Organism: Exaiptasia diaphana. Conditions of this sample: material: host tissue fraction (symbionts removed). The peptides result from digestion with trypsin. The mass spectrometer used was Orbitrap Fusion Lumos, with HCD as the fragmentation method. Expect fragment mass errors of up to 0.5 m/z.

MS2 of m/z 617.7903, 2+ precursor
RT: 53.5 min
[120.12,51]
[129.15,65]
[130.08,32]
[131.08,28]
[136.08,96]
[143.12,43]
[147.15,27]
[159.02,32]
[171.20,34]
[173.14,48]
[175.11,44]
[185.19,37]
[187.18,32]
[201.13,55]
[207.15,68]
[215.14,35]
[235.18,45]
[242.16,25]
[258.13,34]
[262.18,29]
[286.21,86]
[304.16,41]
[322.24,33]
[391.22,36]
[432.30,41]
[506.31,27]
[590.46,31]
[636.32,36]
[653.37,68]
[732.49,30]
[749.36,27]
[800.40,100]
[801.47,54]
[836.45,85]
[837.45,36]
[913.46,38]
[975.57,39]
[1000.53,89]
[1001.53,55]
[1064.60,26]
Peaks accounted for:
imm(F): 120.12
imm(Y): 136.08
y1: 175.11
a2: 207.15
b2: 235.18
y2: 262.18
b3-H2O: 304.16
b3: 322.24
y3: 391.22
y4: 506.31
y5: 653.37
y6: 800.40
y6+i: 801.47
y7: 913.46
y8: 1000.53
y8+i: 1001.53
Candidate: AYSLFFDESR
Estimated confidence: high
Monoisotopic mass: 1233.5666 Da; Explained intensity: 48%; Backbone bonds with an ion: 8 of 9; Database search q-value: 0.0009; Protein match: RuvB-like helicase (A0A913WVC7); Residues: 426-435; Stretches of unproven order: A1-Y2